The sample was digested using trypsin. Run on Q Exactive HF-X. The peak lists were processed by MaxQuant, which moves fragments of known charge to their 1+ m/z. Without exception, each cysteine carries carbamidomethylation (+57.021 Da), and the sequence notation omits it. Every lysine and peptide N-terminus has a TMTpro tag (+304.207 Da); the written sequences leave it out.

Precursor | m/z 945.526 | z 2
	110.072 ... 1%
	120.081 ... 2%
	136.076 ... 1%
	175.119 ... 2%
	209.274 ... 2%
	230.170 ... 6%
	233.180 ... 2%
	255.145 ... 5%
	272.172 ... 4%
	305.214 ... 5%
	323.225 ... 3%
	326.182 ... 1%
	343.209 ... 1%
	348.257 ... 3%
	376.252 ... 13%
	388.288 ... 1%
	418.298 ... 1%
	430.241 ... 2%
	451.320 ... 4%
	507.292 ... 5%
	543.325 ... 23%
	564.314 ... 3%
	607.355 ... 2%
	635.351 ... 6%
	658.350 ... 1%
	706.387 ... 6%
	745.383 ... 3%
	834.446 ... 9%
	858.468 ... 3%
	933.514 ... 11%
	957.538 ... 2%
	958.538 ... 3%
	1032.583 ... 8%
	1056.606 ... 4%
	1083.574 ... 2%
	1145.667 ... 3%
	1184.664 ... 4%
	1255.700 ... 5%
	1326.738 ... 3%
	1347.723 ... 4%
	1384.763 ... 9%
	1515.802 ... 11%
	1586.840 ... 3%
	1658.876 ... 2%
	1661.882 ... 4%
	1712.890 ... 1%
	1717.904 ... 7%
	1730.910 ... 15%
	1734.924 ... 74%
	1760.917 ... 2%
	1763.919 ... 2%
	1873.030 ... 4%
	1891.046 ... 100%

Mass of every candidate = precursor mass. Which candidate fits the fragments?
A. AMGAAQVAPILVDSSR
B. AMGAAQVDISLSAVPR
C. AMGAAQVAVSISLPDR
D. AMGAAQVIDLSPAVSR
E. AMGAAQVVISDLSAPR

Pick E, AMGAAQVVISDLSAPR. Per candidate, the matched b and y ions number 13 for A, 14 for B, 13 for C, 13 for D and 23 for E.

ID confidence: almost certain, 99%
Peak labels:
  175.119 y1
  272.172 y2
  343.209 y3
  430.241 y4
  543.325 y5
  658.350 y6
  745.383 y7
  858.468 y8
  957.538 y9
  1056.606 y10
  1184.664 y11
  1255.700 y12
  1326.738 y13
  376.252 b1
  507.292 b2
  564.314 b3
  635.351 b4
  706.387 b5
  834.446 b6
  933.514 b7
  1032.583 b8
  1145.667 b9
  1347.723 b11
  255.145 y2-NH3
  326.182 y3-NH3
  348.257 a1
  607.355 a4
  305.214 cleaved tag